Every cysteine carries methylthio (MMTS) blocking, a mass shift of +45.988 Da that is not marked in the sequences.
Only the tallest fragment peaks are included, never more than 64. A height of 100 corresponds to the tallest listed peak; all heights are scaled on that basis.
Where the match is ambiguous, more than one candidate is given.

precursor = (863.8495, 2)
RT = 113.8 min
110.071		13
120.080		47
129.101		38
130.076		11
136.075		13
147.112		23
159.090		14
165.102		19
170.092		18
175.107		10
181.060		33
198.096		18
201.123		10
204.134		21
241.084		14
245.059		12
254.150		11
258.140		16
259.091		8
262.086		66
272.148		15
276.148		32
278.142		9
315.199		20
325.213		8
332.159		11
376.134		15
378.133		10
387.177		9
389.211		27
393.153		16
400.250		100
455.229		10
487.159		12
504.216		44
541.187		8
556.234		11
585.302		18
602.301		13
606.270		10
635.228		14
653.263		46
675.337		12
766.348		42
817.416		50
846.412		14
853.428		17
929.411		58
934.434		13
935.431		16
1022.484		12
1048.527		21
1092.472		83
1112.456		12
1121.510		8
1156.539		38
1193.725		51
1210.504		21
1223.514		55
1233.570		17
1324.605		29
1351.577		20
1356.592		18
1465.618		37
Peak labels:
- y(1), 147.112
- y(5), 653.263
- y(6), 766.348
- y(7), 929.411
- y(8), 1092.472
- y(9), 1223.514
- y(10), 1351.577
- y(11), 1465.618
- b(2), 262.086
- b(5), 635.228
- y(1)-18, 129.101
- b(2)-17, 245.059
- b(4)-17, 487.159
- Y immonium, 136.075
Candidate: NM[Oxidation]NQMYYICDIEK
Match confidence: secure, 99%
Mass error: -1.5 ppm | Intensity explained: 34% | From protein: Venom allergen/ancylostoma secreted protein-like 7 isoform 3 (G4XWX6) | Position in protein: 74-86 | Residues the ladder does not order: N1-M2, C9-E12

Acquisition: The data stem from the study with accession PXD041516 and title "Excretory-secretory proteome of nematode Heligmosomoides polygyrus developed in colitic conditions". The biological source of the sample is Heligmosomoides polygyrus bakeri. Recorded for this sample: material: excretory-secretory products; time: L4 stage (6 days post infection). Proteins were digested with trypsin. Recorded on LTQ Orbitrap Elite.